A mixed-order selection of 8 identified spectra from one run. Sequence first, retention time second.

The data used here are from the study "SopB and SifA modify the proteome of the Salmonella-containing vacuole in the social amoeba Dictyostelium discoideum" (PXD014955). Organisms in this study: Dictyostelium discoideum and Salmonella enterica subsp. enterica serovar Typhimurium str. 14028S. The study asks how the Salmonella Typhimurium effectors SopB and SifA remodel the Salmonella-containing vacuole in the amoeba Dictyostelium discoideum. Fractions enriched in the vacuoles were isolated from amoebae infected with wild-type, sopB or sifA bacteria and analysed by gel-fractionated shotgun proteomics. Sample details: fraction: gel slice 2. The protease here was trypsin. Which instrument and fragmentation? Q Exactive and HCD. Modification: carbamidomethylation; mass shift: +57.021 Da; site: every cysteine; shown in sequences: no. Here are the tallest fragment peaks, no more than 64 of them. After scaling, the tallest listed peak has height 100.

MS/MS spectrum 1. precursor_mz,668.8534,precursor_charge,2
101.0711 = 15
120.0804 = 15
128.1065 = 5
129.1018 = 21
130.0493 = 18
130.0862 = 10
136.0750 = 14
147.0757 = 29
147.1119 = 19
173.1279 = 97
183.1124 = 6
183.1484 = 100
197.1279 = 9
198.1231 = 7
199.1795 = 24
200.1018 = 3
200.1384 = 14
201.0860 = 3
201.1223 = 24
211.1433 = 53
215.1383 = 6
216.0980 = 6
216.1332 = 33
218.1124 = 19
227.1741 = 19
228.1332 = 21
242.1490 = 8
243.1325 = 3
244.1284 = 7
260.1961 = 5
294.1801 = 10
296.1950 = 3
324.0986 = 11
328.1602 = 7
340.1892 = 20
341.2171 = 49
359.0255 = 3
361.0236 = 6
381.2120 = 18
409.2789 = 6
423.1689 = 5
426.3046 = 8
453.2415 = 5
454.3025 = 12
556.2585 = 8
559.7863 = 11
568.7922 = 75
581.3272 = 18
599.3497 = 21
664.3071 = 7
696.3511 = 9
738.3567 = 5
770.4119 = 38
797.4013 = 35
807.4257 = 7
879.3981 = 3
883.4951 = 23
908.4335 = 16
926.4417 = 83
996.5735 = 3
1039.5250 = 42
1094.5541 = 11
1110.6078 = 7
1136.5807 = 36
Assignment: TVPLETDSLSFK, 0.99
Peaks accounted for: 120.08 [Imm-F] | 129.10 [y1-H2O] | 130.09 [y1-NH3] | 147.11 [y1] | 173.13 [a2] | 183.11 [b2-H2O] | 183.15 [int(PL-CO)] | 197.13 [int(VP)] | 201.12 [b2] | 211.14 [int(PL)] | 215.14 [int(LE-CO)] | 243.13 [int(LE)] | 294.18 [y2] | 381.21 [y3] | 556.26 [int(PLETD)] | 559.79 [y10-H2O²⁺] | 568.79 [y10²⁺] | 581.33 [y5] | 696.35 [y6] | 738.36 [b7-H2O] | 797.40 [y7] | 908.43 [y8-H2O] | 926.44 [y8] | 1039.53 [y9] | 1136.58 [y10]
Elution time: 14.9 minutes

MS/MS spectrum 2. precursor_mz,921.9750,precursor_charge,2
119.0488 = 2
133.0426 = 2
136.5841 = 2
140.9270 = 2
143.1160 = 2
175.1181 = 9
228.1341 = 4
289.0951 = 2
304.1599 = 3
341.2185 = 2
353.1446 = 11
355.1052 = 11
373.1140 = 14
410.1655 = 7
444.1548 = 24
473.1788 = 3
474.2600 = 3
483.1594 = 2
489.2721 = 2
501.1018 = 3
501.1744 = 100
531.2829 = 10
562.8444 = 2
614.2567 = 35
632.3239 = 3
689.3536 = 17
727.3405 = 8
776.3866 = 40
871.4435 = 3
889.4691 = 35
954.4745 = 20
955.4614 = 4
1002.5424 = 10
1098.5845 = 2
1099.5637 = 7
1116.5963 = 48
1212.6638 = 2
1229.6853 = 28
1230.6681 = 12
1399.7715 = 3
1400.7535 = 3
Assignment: [Gln->pyro-Glu]-QTCAGLINLLSGTGGLER, 0.99
Peaks accounted for: 133.04 [Imm-C(cam)] | 175.12 [y1] | 228.13 [int(IN)] | 289.10 [int(CAG)] | 304.16 [y2] | 341.22 [int(LIN)] | 355.11 [b3-H2O] | 373.11 [b3] | 444.15 [b4] | 473.18 [a5] | 474.26 [y4] | 483.16 [b5-H2O] | 501.17 [b5] | 531.28 [y5] | 614.26 [b6] | 632.32 [y6] | 689.35 [y7] | 727.34 [b7] | 776.39 [y8] | 871.44 [y9-H2O] | 889.47 [y9] | 954.47 [b9] | 1002.54 [y10] | 1098.58 [y11-H2O] | 1099.56 [y11-NH3] | 1116.60 [y11] | 1212.66 [y12-NH3] | 1229.69 [y12] | 1399.77 [y14]
Elution time: 24.0 minutes

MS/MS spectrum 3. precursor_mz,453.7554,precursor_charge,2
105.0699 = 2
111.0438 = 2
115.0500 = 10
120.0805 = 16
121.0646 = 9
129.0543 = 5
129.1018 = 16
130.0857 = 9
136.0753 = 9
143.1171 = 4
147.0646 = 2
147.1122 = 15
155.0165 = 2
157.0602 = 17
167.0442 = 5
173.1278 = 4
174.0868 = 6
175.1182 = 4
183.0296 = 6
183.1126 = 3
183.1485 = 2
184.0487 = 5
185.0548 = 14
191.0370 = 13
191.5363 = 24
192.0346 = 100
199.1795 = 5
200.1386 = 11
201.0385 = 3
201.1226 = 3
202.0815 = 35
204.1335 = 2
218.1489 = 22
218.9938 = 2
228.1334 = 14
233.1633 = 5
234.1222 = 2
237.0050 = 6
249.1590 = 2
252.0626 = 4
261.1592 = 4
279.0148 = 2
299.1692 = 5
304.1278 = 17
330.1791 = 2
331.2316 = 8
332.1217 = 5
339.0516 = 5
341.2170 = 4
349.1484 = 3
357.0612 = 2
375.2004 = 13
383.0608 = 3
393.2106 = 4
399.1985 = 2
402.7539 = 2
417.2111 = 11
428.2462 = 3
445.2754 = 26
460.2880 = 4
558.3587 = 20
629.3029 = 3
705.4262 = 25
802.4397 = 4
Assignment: SNFLNIAK, 0.99
Peaks accounted for: 120.08 [Imm-F] | 129.10 [y1-H2O] | 130.09 [y1-NH3] | 147.11 [y1] | 174.09 [a2] | 185.05 [b2-NH3] | 200.14 [y2-H2O] | 201.12 [y2-NH3] | 202.08 [b2] | 218.15 [y2] | 299.17 [int(NIA)] | 331.23 [y3] | 332.12 [b3-NH3] | 341.22 [int(LNI)] | 349.15 [b3] | 375.20 [int(NFL)] | 428.25 [y4-NH3] | 445.28 [y4] | 558.36 [y5] | 705.43 [y6] | 802.44 [y7-NH3]
Elution time: 11.6 minutes

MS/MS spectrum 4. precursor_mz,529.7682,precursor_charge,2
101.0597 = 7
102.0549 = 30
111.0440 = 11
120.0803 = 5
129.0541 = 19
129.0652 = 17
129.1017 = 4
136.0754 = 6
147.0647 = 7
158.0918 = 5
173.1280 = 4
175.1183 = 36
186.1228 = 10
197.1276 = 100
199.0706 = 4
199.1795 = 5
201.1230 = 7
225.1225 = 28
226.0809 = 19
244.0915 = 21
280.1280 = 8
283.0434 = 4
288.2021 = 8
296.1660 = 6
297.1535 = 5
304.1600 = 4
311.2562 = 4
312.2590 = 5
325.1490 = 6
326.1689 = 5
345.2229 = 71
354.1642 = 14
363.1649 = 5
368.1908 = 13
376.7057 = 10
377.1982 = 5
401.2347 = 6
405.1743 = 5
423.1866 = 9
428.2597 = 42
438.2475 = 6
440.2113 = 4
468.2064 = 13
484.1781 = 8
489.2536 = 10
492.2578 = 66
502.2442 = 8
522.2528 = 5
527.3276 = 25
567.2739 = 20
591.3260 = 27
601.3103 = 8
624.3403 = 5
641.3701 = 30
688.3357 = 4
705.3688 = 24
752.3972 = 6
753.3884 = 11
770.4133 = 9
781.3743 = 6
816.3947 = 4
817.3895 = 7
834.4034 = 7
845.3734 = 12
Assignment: [Gln->pyro-Glu]-QIENVM[Oxidation]GLR, 0.99
Peaks accounted for: 102.05 [Imm-E] | 158.09 [y1-NH3] | 175.12 [y1] | 197.13 [a2] | 225.12 [b2] | 226.08 [int(EN-H2O)] | 244.09 [int(EN)] | 288.20 [y2] | 296.17 [y5²⁺] | 326.17 [a3] | 345.22 [y3] | 354.16 [b3] | 428.26 [y4-CH4SO] | 440.21 [a4] | 468.21 [b4] | 492.26 [y4] | 527.33 [y5-CH4SO] | 567.27 [b5] | 591.33 [y5] | 641.37 [y6-CH4SO] | 688.34 [y6-NH3] | 705.37 [y6] | 770.41 [y7-CH4SO] | 816.39 [y7-H2O] | 817.39 [y7-NH3] | 834.40 [y7]
Elution time: 13.9 minutes

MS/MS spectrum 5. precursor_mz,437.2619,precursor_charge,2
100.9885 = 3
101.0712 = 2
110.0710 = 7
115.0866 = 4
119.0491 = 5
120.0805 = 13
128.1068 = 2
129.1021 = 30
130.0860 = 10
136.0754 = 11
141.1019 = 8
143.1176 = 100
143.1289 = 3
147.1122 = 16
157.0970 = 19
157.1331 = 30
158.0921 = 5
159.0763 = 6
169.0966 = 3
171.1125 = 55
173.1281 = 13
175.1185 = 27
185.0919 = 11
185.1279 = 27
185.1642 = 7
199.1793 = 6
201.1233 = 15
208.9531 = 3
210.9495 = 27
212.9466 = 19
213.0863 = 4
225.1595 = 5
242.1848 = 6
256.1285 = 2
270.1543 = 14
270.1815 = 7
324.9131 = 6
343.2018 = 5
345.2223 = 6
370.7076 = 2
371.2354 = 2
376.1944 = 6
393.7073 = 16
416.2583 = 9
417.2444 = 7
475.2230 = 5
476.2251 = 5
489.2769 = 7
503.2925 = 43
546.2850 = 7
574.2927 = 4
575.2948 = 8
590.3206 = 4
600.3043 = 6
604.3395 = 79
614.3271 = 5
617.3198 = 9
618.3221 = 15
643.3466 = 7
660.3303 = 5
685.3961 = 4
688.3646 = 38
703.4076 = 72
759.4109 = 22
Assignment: AVVTSALGR, 0.99
Peaks accounted for: 143.12 [a2] | 157.13 [int(AL-CO)] | 158.09 [y1-NH3] | 159.08 [int(SA)] | 171.11 [b2] | 173.13 [int(VT-CO)] | 175.12 [y1] | 185.13 [int(AL)] | 201.12 [int(VT)] | 242.18 [a3] | 270.18 [b3] | 343.20 [y7-H2O²⁺] | 345.22 [y3] | 416.26 [y4] | 503.29 [y5] | 604.34 [y6] | 685.40 [y7-H2O] | 703.41 [y7]
Elution time: 7.6 minutes

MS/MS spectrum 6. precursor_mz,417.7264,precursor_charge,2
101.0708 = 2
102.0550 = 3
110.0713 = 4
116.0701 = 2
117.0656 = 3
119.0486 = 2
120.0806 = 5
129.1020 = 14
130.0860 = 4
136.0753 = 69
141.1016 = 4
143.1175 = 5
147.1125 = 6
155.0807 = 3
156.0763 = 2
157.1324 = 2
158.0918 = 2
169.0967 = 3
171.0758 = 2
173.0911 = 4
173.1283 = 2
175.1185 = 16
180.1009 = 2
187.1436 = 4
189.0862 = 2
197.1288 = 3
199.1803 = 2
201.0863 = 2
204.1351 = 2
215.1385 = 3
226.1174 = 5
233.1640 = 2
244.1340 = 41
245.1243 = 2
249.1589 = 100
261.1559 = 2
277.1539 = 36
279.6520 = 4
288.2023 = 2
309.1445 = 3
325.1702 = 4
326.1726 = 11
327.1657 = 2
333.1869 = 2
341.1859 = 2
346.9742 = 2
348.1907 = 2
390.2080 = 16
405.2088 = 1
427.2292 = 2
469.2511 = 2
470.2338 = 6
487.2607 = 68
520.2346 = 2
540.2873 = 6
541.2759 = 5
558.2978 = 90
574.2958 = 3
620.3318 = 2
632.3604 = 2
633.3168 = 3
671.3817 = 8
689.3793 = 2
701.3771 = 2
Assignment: YIAPGASR, 0.99
Peaks accounted for: 136.08 [Imm-Y] | 141.10 [int(AP-CO)] | 155.08 [int(PG)] | 158.09 [y1-NH3] | 169.10 [int(AP)] | 175.12 [y1] | 226.12 [int(APG)] | 244.13 [y5²⁺] | 245.12 [y2-NH3] | 249.16 [a2] | 277.15 [b2] | 279.65 [y6²⁺] | 333.19 [y3] | 348.19 [b3] | 390.21 [y4] | 427.23 [b4-H2O] | 469.25 [y5-H2O] | 470.23 [y5-NH3] | 487.26 [y5] | 540.29 [y6-H2O] | 541.28 [y6-NH3] | 558.30 [y6] | 671.38 [y7]
Elution time: 5.9 minutes

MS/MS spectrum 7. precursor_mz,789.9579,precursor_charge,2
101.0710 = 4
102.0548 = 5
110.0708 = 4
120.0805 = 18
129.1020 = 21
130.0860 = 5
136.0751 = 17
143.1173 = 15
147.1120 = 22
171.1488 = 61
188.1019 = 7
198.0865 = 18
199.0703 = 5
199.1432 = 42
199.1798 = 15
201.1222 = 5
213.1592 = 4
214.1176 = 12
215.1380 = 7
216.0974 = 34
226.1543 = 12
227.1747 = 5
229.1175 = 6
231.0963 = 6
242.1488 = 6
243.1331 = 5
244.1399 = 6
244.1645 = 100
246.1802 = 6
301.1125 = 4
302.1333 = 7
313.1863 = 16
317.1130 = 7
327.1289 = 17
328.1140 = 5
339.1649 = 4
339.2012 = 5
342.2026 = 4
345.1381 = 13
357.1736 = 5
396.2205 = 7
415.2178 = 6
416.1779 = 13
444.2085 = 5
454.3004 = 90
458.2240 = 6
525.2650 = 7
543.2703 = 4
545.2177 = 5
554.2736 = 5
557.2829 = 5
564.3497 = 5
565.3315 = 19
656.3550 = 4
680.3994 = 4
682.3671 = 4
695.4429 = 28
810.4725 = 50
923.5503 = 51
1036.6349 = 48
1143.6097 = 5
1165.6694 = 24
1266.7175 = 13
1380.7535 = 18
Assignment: VVNTELLDLQPLPK, 0.99
Peaks accounted for: 101.07 [Imm-Q] | 102.05 [Imm-E] | 129.10 [y1-H2O] | 130.09 [y1-NH3] | 147.11 [y1] | 171.15 [a2] | 188.10 [int(NT-CO)] | 198.09 [int(NT-H2O)] | 199.14 [b2] | 199.18 [int(LL-CO)] | 201.12 [int(LD-CO)] | 214.12 [int(VN)] | 215.14 [int(EL-CO)] | 216.10 [int(NT)] | 226.15 [y2-H2O] | 227.17 [int(LL)] | 229.12 [int(LD)] | 231.10 [int(TE)] | 242.15 [int(LQ)] | 243.13 [int(EL)] | 244.16 [y2] | 313.19 [b3] | 327.13 [int(NTE-H2O)] | 339.20 [int(LQP)] | 342.20 [int(LLD)] | 345.14 [int(NTE)] | 357.17 [int(DLQ)] | 396.22 [b4-H2O] | 444.21 [int(VNTE)] | 454.30 [y4] | 458.22 [int(NTEL)] | 525.27 [b5-H2O] | 543.27 [b5] | 565.33 [y5-NH3] | 656.36 [b6] | 682.37 [y12-NH3²⁺] | 695.44 [y6] | 810.47 [y7] | 923.55 [y8] | 1036.63 [y9] | 1165.67 [y10] | 1266.72 [y11] | 1380.75 [y12]
Elution time: 17.5 minutes

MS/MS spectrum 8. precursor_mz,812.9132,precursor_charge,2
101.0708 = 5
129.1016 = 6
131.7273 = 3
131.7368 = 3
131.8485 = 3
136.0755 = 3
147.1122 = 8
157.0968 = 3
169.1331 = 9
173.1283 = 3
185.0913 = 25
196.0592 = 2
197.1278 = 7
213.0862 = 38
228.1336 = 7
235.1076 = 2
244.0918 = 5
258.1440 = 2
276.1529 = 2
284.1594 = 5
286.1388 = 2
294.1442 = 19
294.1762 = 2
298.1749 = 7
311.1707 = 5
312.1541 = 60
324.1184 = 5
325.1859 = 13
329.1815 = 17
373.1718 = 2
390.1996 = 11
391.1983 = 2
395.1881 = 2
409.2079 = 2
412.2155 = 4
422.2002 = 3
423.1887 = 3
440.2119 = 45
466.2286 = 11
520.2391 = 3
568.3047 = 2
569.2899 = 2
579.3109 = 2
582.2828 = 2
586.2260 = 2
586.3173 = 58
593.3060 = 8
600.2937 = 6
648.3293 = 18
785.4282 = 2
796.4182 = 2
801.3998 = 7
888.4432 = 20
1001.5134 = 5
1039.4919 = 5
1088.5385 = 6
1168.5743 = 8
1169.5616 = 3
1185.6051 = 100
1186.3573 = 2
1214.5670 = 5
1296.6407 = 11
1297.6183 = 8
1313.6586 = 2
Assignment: DPVQPSISSQPVNEK, 0.99
Peaks accounted for: 101.07 [Imm-Q] | 129.10 [y1-H2O] | 147.11 [y1] | 169.13 [int(PV-CO)] | 185.09 [a2] | 197.13 [int(PV)] | 213.09 [b2] | 228.13 [int(VQ)] | 244.09 [int(NE)] | 258.14 [y2-H2O] | 276.15 [y2] | 284.16 [a3] | 294.14 [b3-H2O] | 298.17 [int(PSI)] | 311.17 [int(PVN)] | 312.15 [b3] | 325.19 [int(PVQ)] | 373.17 [y3-NH3] | 390.20 [y3] | 412.22 [a4] | 422.20 [b4-H2O] | 423.19 [b4-NH3] | 440.21 [b4] | 520.24 [b5-NH3] | 568.30 [y5-H2O] | 569.29 [y5-NH3] | 586.32 [y5] | 593.31 [y11²⁺] | 600.29 [int(PSISSQ)] | 648.33 [y12-H2O²⁺] | 801.40 [y7] | 888.44 [y8] | 1001.51 [y9] | 1039.49 [b10] | 1088.54 [y10] | 1168.57 [y11-NH3] | 1185.61 [y11] | 1296.64 [y12-NH3] | 1313.66 [y12]
Elution time: 10.3 minutes